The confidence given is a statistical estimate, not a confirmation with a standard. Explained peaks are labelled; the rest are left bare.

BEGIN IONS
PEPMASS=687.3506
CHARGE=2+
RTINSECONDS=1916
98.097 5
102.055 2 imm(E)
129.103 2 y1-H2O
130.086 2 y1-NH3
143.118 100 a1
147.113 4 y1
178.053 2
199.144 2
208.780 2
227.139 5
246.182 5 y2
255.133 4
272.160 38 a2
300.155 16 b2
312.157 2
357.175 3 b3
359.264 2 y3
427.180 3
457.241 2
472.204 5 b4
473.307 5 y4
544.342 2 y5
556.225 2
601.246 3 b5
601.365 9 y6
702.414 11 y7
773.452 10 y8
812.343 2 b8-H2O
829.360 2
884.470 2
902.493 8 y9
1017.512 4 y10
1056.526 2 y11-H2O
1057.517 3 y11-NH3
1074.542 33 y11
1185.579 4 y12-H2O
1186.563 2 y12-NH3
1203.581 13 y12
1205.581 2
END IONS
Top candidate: (cam)-LEGDEATGANIVK - leaning, 65%
Neutral mass: 1372.687 Da

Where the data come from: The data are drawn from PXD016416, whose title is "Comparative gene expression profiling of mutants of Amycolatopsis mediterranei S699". Sample organism: Amycolatopsis mediterranei S699. Enzymatic digestion was performed using trypsin. Mass spectrometer used: Q Exactive.